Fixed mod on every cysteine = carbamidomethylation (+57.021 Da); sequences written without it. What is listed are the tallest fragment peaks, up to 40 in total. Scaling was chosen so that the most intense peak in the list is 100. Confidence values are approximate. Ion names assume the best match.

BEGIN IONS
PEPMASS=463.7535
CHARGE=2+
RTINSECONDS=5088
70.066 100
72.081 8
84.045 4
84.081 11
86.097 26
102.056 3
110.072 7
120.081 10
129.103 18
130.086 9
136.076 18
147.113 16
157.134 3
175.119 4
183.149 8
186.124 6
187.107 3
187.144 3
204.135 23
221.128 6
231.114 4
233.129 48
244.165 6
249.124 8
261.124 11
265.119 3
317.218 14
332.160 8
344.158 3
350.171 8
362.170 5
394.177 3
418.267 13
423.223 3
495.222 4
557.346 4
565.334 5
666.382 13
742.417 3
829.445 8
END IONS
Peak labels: 70.066 is P immonium | 84.081 is K-NH3 immonium | 86.097 is L/I immonium | 120.081 is F immonium | 129.103 is y1-H2O | 130.086 is y1-NH3 | 136.076 is Y immonium | 147.113 is y1 | 186.124 is y2-H2O | 187.107 is y2-NH3 | 204.135 is y2 | 221.128 is internal-TF-CO | 231.114 is internal-TF-H2O | 233.129 is a2 | 249.124 is internal-TF | 261.124 is b2 | 265.119 is internal-YT | 317.218 is y3 | 332.160 is internal-TFT-H2O | 344.158 is b3-H2O | 350.171 is internal-TFT | 362.170 is b3 | 418.267 is y4 | 565.334 is y5 | 666.382 is y6 | 829.445 is y7
Sequence: PYTFTLGK
Reliability: 99%
Modifications: none; Formula: C45H67N9O12; Explained intensity: 86%; Bond coverage: 7 of 7; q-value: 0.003; Measured neutral mass: 925.492 Da

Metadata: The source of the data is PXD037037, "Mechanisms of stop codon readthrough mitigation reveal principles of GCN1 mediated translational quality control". The study covers Caenorhabditis elegans and Homo sapiens. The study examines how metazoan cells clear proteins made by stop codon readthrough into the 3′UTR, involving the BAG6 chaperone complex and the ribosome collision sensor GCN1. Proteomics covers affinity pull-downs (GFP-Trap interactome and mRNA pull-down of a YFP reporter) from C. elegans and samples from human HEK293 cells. The protease here was trypsin. Fragmentation by HCD; spectra measured on Q Exactive HF.